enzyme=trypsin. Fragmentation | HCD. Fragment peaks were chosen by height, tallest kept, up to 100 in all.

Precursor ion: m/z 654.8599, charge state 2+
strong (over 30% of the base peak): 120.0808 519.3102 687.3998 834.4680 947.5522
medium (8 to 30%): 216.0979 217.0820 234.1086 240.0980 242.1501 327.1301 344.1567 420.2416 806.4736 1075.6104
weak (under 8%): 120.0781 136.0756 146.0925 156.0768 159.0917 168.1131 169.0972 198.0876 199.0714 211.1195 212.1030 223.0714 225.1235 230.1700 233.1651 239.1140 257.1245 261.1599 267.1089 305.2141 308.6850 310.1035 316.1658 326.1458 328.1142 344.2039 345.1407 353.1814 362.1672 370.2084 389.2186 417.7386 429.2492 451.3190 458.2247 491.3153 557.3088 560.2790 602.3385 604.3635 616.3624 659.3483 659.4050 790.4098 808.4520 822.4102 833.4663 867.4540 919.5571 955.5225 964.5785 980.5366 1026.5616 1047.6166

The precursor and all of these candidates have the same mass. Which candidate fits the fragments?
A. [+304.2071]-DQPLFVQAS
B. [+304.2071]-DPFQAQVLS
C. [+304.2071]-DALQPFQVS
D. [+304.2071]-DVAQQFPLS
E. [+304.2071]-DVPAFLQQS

(E)

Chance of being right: 0.99
Annotated peaks: {"y2+": 234.1086, "y3+": 362.1672, "y7+": 790.4098, "b1+": 420.2416, "b2+": 519.3102, "b3+": 616.3624, "b4+": 687.3998, "b5+": 834.4680, "b6+": 947.5522, "b7+": 1075.6104, "y2-H2O+": 216.0979, "y2-NH3+": 217.0820, "y3-H2O+": 344.1567, "y3-NH3+": 345.1407, "y4-NH3+": 458.2247, "a2+": 491.3153, "a4+": 659.4050, "a5+": 806.4736, "a6+": 919.5571, "a7+": 1047.6166, "internal-PA": 169.0972, "internal-FL-CO": 233.1651, "internal-LQ": 242.1501, "internal-QQ": 257.1245, "internal-FL": 261.1599, "internal-PAF": 316.1658, "internal-LQQ": 370.2084, "internal-FLQ": 389.2186, "internal-PAFL": 429.2492, "internal-PAFLQ": 557.3088, "F immonium": 120.0808, "tag ion": 305.2141}